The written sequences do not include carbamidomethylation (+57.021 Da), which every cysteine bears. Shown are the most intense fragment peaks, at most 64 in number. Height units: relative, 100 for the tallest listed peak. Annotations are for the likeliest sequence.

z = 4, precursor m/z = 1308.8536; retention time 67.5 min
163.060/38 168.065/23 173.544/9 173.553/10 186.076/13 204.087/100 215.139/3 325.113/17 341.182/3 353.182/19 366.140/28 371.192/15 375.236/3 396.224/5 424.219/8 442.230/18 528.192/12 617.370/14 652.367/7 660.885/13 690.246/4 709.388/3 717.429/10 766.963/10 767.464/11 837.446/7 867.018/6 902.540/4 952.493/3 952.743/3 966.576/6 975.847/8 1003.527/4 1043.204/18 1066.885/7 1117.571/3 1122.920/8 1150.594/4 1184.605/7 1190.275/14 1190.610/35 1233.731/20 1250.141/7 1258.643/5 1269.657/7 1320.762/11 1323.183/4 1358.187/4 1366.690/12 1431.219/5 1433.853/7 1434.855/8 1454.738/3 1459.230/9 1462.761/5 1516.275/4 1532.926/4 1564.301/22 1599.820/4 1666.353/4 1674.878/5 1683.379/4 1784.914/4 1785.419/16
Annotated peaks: 375.236 y3; 966.576 y8; 1233.731 y11; 617.370 y11 2+; 1320.762 y12; 660.885 y12 2+; 1433.853 y13; 717.429 y13 2+; 1532.926 y14; 766.963 y14 2+; 867.018 y16 2+; 902.540 y17 2+; 1462.761 y27 2+; 371.192 b3; 442.230 b4; 652.367 b6; 709.388 b7; 837.446 b8; 353.182 b3-H2O; 424.219 b4-H2O; 215.139 a2; 168.065 HexNAc-2H2O oxonium; 186.076 HexNAc-H2O oxonium; 204.087 HexNAc oxonium; 366.140 HexHexNAc oxonium; 528.192 Hex2HexNAc oxonium; 1190.275 Y1 3+; 1683.379 Y0 2+; 1784.914 Y1 2+; 396.224 internal PLGQ; 767.464 y14 2+ 13C; 1190.610 Y1 3+ 13C; 1434.855 y13 13C; 1785.419 Y1 2+ 13C
Possible sequences:
1. ELQAPLGQSFCCGNASIVLSPAVHLDLLSLR with an N-glycan of about 1867 Da, composition not settled: 0.90
Measured neutral mass: 5231.385 Da

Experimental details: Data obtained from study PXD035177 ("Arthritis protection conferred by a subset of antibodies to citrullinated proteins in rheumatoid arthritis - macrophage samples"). Derived from Mus musculus. Experimental condition: material: macrophage protein extract; treatment: LPS stimulation overnight; dose: 500 ng/ml LPS; extract: immunoprecipitation with biotinylated monoclonal antibody. Proteolytic enzyme: trypsin. Mass spectrometer: Orbitrap Fusion Lumos. Fragmentation method: HCD.